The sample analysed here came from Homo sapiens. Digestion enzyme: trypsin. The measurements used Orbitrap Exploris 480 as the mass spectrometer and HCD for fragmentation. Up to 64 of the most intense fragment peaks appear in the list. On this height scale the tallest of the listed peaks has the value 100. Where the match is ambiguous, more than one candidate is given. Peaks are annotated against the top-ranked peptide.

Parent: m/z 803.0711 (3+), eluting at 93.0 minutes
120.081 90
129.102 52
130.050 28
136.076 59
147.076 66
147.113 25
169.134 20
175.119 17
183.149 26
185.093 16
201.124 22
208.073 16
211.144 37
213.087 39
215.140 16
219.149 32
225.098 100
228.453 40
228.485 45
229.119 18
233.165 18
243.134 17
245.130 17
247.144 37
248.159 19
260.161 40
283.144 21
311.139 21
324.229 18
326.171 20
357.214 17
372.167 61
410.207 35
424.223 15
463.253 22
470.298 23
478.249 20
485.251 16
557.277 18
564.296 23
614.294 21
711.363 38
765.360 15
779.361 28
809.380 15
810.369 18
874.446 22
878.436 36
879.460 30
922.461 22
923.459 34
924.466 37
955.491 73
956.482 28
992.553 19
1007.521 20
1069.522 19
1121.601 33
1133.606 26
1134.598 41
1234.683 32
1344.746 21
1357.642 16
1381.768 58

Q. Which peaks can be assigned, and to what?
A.
- Imm-F, 120.081
- y8, 955.491
- Imm-Y, 136.076
- y1-H2O, 129.102
- y6, 711.363
- b2, 247.144
- b3, 410.207
- a2, 219.149
- y1, 147.113
- y5, 564.296
- y4, 463.253
- y8^2, 478.249
- y9, 1069.522
- y2, 248.159
- b4, 557.277
- y12, 1357.642
- internal YFL, 424.223

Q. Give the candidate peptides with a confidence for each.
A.
1. FVYFLPSPVNSSNPFFTSQTK (prob. 99%)
Likely interfering peptide: SHFIEIFLEELTK, charge 2, m/z 803.43; its peaks: b2 225.098, b3 372.167, b4 485.251, b5 614.294, b7 874.446, y11 1381.768